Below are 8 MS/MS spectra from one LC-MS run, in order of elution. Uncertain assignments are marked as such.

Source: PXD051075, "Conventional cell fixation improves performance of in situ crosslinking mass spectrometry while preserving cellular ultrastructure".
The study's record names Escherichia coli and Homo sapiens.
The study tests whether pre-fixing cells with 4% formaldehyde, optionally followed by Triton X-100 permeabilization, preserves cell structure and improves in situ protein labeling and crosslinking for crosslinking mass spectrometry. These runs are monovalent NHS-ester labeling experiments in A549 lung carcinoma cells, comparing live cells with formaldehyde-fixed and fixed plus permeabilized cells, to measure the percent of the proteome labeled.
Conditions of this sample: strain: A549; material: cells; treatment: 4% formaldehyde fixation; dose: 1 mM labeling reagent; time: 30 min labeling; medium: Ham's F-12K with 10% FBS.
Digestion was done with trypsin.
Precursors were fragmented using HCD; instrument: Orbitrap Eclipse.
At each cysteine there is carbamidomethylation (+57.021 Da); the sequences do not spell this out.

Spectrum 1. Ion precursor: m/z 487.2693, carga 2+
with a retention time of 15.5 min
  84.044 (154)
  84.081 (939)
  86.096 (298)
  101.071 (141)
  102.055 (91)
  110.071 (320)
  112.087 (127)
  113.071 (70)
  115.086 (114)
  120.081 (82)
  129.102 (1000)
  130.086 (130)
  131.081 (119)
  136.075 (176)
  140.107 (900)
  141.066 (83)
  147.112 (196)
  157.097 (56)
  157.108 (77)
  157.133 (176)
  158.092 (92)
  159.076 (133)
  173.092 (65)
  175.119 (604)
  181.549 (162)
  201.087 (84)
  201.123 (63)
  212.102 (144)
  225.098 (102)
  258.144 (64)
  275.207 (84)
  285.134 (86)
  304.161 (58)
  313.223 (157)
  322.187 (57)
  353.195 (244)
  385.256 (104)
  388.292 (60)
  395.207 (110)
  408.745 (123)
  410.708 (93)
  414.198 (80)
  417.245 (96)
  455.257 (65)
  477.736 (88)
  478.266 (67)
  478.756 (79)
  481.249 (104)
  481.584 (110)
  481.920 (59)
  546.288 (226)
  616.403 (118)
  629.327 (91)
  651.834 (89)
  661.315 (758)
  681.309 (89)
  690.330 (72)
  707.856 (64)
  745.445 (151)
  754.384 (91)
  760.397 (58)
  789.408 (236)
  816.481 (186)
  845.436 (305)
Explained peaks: 175.119 = y1, 304.161 = y2, 417.245 = y3, 546.288 = y4, 661.315 = y5, 845.436 = y6, 313.223 = b2, 157.108 = y1-H2O, 158.092 = y1-NH3, 478.266 = parent-H2O^2, 478.756 = parent-NH3^2, 84.044 = Imm-E-H2O, 84.081 = Imm-K-NH3, 86.096 = Imm-L/I, 102.055 = Imm-E, 112.087 = Imm-R-NH3
Peptide candidates: {"KK(prop)DELER": "moderate, 75%", "K(prop)KDELER": "very weak, 15%"}
Precursor neutral mass: 972.524 Da

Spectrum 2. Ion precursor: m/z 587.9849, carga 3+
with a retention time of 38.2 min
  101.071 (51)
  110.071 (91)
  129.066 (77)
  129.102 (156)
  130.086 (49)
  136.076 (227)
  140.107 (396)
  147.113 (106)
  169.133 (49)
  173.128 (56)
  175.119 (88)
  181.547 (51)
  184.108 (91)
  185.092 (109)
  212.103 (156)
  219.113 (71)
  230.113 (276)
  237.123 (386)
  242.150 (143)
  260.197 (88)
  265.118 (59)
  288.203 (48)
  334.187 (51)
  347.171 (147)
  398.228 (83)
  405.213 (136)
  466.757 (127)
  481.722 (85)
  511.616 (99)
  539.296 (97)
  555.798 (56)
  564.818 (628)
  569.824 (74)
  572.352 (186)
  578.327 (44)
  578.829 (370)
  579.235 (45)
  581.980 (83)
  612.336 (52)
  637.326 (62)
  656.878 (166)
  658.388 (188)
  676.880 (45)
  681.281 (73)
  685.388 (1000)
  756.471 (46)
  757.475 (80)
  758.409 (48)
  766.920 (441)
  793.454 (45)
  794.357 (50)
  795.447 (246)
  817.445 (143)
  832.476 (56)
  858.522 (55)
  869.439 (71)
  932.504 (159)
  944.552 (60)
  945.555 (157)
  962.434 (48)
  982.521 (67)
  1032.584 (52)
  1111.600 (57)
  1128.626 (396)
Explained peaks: 147.113 = y1, 260.197 = y2, 658.388 = y6, 795.447 = y7, 398.228 = y7^2, 932.504 = y8, 466.757 = y8^2, 1128.626 = y10, 564.818 = y10^2, 656.878 = y11^2, 685.388 = y12^2, 766.920 = y13^2, 511.616 = y13^3, 817.445 = y14^2, 129.066 = b2, 230.113 = b3, 129.102 = y1-H2O, 130.086 = y1-NH3, 1111.600 = y10-NH3, 676.880 = y12-NH3^2, 758.409 = y13-NH3^2, 212.103 = b3-H2O, 101.071 = a2, 581.980 = parent-H2O^3, 237.123 = internal TY-CO, 242.150 = internal GK(prop), 265.118 = internal TY, 334.187 = internal PVH, 405.213 = internal YGK(prop), 110.071 = Imm-H, 136.076 = Imm-Y
Peptide candidates: {"GATYGK(prop)PVHHGVNQLK": "strong, 90%"}
Backbone bonds with an ion: 10 of 15 | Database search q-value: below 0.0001 | Precursor neutral mass: 1760.933 Da

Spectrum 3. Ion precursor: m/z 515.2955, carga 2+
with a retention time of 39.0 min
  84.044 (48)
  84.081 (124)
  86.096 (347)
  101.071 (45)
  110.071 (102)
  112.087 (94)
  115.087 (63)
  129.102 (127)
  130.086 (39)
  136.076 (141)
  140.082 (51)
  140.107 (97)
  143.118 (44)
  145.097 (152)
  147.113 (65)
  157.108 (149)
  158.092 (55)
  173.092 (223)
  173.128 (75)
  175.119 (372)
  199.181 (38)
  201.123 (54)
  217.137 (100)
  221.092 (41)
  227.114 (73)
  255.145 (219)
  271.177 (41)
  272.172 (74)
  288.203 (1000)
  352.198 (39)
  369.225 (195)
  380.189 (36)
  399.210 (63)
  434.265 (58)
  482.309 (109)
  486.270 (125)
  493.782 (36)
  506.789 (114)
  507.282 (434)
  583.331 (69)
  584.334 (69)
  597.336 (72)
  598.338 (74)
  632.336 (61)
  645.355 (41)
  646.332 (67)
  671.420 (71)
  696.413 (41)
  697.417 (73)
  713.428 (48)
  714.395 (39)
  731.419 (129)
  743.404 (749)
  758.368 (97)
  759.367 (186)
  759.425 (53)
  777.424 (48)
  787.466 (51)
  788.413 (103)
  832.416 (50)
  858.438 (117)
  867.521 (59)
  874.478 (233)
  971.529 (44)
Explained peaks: 175.119 = y1, 399.210 = y3, 583.331 = y4, 696.413 = y5, 221.092 = b2, 157.108 = y1-H2O, 158.092 = y1-NH3, 86.096 = Imm-L/I, 110.071 = Imm-H, 112.087 = Imm-R-NH3, 136.076 = Imm-Y
Peptide candidates: {"YGLLK(prop)HSR": "moderate, 75%", "something unlisted": "very weak, 25%"}
Precursor neutral mass: 1028.576 Da

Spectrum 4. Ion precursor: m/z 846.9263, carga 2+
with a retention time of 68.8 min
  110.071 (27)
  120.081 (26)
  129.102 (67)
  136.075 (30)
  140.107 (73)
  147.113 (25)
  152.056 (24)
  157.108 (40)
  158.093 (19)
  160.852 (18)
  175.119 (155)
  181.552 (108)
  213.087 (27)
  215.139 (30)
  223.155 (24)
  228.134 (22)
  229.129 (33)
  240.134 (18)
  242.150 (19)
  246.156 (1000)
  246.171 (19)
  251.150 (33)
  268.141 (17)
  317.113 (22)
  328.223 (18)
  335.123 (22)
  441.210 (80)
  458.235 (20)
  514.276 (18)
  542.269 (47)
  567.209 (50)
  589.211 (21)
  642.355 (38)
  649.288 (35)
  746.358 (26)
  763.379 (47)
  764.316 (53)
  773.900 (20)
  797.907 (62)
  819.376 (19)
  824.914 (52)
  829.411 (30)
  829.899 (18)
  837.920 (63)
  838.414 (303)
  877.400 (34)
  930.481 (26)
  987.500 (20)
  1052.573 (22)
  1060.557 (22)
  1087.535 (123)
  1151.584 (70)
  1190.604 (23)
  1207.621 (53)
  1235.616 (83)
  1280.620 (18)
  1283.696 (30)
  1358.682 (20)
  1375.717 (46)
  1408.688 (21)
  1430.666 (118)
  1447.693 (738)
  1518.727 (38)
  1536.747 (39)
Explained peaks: 175.119 = y1, 246.156 = y2, 458.235 = y4, 763.379 = y7, 1151.584 = y10, 1280.620 = y11, 1408.688 = y12, 1536.747 = y13, 542.269 = b4, 746.358 = b6, 930.481 = b7, 987.500 = b8, 1235.616 = b10, 1447.693 = b12, 1518.727 = b13, 157.108 = y1-H2O, 158.093 = y1-NH3, 229.129 = y2-NH3, 441.210 = y4-NH3, 268.141 = b2-NH3, 1430.666 = b12-NH3, 514.276 = a4, 1207.621 = a10, 837.920 = parent-H2O^2, 838.414 = parent-NH3^2, 213.087 = internal PD, 242.150 = internal K(prop)G, 120.081 = Imm-F
Peptide candidates: {"RQQEGFK(prop)GTFPDAR": "strong, 90%"}
Backbone bonds with an ion: 10 of 13 | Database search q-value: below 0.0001 | Precursor neutral mass: 1691.838 Da

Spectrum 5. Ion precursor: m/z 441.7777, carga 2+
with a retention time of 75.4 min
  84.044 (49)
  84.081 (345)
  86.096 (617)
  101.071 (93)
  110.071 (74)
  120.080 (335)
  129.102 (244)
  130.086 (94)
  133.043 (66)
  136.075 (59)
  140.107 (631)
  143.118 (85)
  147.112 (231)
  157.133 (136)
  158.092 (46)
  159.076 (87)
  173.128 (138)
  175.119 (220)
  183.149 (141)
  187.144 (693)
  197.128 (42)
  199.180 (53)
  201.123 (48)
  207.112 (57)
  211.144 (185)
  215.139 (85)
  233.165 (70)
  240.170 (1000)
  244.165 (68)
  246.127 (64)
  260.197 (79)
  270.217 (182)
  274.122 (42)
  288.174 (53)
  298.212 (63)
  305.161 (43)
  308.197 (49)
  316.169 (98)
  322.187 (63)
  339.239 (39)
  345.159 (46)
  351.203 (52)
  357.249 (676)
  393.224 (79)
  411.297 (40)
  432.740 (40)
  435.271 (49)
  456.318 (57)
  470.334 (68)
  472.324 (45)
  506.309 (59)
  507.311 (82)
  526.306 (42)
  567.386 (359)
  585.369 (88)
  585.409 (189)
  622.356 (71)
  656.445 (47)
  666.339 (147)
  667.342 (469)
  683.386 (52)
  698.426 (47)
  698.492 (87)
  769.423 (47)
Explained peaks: 147.112 = y1, 260.197 = y2, 357.249 = y3, 470.334 = y4, 567.386 = y5, 698.426 = y6, 316.169 = b2, 526.306 = b4, 129.102 = y1-H2O, 130.086 = y1-NH3, 339.239 = y3-H2O, 157.133 = a1, 288.174 = a2, 308.197 = internal PLP, 84.081 = Imm-K-NH3, 86.096 = Imm-L/I
Peptide candidates: {"K(prop)MPLPLK": "strong, 90%"}
Backbone bonds with an ion: 6 of 6 | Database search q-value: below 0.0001 | Precursor neutral mass: 881.541 Da

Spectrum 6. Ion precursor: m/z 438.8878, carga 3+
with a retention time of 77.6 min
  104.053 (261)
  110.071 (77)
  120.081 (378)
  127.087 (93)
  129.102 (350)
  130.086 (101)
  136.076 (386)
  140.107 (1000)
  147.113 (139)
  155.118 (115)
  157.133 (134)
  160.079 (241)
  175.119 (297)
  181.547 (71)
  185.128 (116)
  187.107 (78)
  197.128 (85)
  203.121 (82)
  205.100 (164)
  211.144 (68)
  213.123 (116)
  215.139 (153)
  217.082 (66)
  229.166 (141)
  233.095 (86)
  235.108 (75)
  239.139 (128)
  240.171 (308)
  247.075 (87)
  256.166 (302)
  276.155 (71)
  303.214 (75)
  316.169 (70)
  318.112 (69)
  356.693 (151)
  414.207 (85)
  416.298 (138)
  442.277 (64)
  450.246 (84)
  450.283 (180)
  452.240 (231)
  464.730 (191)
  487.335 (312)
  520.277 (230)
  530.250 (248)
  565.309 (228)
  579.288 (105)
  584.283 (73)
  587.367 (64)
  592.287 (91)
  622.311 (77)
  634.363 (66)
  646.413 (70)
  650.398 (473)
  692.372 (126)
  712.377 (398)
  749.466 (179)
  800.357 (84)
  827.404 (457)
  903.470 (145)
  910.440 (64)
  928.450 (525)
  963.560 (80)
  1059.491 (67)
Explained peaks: 147.113 = y1, 450.283 = y3, 565.309 = y4, 712.377 = y5, 356.693 = y5^2, 827.404 = y6, 414.207 = y6^2, 928.450 = y7, 464.730 = y7^2, 1059.491 = y8, 530.250 = y8^2, 622.311 = y9^2, 256.166 = b2, 129.102 = y1-H2O, 130.086 = y1-NH3, 910.440 = y7-H2O, 239.139 = b2-NH3, 104.053 = Imm-M, 120.081 = Imm-F
Peptide candidates: {"AK(prop)MTDFDRFK": "strong, 90%"}
Backbone bonds with an ion: 8 of 9 | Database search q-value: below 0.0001 | Precursor neutral mass: 1313.642 Da

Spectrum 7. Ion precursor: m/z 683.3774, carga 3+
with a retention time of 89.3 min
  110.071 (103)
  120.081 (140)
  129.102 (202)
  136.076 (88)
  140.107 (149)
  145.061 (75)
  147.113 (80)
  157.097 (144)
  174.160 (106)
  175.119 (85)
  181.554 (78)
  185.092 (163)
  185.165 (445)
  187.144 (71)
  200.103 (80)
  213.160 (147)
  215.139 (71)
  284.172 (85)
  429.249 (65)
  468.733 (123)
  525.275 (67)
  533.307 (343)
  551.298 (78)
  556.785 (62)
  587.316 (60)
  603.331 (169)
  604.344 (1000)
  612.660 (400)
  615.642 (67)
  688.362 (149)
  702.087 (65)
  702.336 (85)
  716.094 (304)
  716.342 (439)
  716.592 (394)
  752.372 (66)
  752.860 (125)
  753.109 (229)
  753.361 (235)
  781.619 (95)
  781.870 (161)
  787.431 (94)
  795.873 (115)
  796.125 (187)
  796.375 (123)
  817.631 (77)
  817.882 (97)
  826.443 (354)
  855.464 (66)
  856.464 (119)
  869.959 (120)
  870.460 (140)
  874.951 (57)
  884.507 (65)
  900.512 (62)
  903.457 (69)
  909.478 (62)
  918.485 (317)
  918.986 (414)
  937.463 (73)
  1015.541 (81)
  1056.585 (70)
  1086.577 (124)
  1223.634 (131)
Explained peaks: 147.113 = y1, 284.172 = y2, 587.316 = y5, 688.362 = y6, 787.431 = y7, 900.512 = y8, 1015.541 = y9, 1086.577 = y10, 1223.634 = y11, 826.443 = y14^2, 869.959 = y15^2, 918.485 = y16^2, 612.660 = y16^3, 213.160 = b2, 129.102 = y1-H2O, 909.478 = y16-H2O^2, 185.165 = a2, 429.249 = internal PFK(prop), 752.372 = internal PFK(prop)HAD, 110.071 = Imm-H, 120.081 = Imm-F, 870.460 = y15^2 isotope, 918.986 = y16^2 isotope
Peptide candidates: {"VIPSPFK(prop)HADIVTTTTHK": "strong, 85%", "something unlisted": "very weak, 15%"}
Backbone bonds with an ion: 12 of 17 | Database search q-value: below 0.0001 | Precursor neutral mass: 2047.110 Da

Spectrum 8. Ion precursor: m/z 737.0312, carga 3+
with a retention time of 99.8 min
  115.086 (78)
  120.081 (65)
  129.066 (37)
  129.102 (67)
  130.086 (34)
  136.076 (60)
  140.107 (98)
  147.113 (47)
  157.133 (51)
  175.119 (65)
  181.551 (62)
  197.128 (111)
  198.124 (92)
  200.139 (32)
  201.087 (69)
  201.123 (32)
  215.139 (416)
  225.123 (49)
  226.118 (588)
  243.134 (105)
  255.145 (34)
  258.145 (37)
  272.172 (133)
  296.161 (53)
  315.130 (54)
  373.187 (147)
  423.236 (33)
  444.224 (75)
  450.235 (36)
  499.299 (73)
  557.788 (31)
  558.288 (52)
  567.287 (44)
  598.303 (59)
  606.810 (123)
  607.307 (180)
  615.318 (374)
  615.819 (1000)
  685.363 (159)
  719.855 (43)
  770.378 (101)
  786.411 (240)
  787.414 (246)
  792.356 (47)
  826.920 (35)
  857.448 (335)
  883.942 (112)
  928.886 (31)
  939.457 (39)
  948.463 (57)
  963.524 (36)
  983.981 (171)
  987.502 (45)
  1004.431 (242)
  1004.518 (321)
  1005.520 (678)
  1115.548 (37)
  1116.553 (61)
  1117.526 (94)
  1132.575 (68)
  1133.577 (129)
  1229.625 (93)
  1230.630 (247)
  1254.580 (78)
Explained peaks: 147.113 = y1, 792.356 = y6, 1004.431 = y8, 1117.526 = y9, 1254.580 = y10, 719.855 = y11^2, 770.378 = y12^2, 826.920 = y13^2, 883.942 = y14^2, 948.463 = y15^2, 983.981 = y16^2, 243.134 = b2, 129.102 = y1-H2O, 130.086 = y1-NH3, 258.145 = y2-H2O, 939.457 = y15-H2O^2, 225.123 = b2-H2O, 296.161 = b3-H2O, 215.139 = a2, 315.130 = internal AEN, 423.236 = internal TK(prop)H
Peptide candidates: {"EIAENITK(prop)HLPDNECIEK": "strong, 90%"}
Backbone bonds with an ion: 11 of 17 | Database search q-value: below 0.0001 | Precursor neutral mass: 2208.072 Da